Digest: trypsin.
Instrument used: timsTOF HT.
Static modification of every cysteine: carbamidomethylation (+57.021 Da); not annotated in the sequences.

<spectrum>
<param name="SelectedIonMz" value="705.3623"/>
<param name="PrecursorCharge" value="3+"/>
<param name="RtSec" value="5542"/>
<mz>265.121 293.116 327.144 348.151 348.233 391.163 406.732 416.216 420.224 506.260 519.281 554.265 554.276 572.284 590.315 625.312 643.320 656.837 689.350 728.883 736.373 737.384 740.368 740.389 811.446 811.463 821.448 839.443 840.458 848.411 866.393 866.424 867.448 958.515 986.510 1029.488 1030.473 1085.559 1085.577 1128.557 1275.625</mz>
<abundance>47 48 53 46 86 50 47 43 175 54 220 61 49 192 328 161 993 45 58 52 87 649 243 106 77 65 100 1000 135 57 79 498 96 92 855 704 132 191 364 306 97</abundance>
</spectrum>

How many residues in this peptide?
A total of 19 residues.

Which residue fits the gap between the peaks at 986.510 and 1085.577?
Between the peaks lies a gap of 99.067, matching valine (V), for which the residue mass is 99.068.

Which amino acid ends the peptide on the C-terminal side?
It is lysine (K).

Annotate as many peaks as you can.
391.163 int FAGD | 420.224 b8++ | 519.281 y5 | 554.276 b5-H2O | 572.284 b5 | 590.315 y6 | 625.312 b6-H2O | 643.320 b6 | 689.350 b12++ | 736.373 y13++ | 737.384 y7 | 740.368 b7 | 811.446 a8 | 839.443 b8 | 848.411 y8-H2O | 866.424 y8 | 958.515 a9 | 986.510 b9 | 1029.488 y9 | 1085.577 b10 | 1128.557 y10 | 1275.625 y11

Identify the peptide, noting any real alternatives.
HSLSFAPVFVYEFAGDSIK, high, 99%